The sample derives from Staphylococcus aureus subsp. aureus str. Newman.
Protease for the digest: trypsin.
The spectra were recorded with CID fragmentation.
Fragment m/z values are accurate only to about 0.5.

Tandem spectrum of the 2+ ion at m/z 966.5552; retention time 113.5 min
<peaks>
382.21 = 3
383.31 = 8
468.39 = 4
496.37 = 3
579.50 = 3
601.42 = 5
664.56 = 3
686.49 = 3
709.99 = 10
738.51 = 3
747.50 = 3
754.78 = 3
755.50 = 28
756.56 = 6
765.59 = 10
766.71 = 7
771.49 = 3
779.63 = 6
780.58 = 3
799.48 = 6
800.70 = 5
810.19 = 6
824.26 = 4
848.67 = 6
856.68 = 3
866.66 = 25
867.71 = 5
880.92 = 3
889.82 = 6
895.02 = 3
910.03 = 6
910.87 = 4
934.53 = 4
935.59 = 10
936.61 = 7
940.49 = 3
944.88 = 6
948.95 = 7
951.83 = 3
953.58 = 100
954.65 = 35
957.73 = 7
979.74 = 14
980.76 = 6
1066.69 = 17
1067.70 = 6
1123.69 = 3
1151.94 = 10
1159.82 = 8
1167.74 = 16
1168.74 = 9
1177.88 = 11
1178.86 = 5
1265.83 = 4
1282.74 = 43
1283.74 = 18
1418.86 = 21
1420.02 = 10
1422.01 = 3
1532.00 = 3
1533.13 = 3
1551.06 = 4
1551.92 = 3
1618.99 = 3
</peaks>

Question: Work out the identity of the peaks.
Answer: 382.21 y3 | 755.50 y6 | 856.68 y7 | 953.58 y8 | 1066.69 y9 | 1167.74 y10 | 1282.74 y11 | 1418.86 y12 | 709.99 y12²⁺ | 1532.00 y13 | 1618.99 y14 | 810.19 y14²⁺ | 765.59 b7 | 979.74 b9 | 1177.88 b11 | 1422.01 b13 | 1551.06 b14 | 738.51 y6-NH3 | 935.59 y8-H2O | 383.31 b4-H2O | 496.37 b5-H2O | 747.50 b7-H2O | 848.67 b8-H2O | 1159.82 b11-H2O | 866.66 b8 or y15²⁺ | 957.73 p-H2O²⁺ | 756.56 y6 13C | 954.65 y8 13C | 980.76 b9 13C | 1067.70 y9 13C | 1168.74 y10 13C | 1178.86 b11 13C | 1283.74 y11 13C | 1420.02 y12 13C | 1533.13 y13 13C | 1551.92 b14 13C

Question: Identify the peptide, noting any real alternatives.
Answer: ISLSIK(+8)DTLPTPFENIK(+8) (prob. 99%)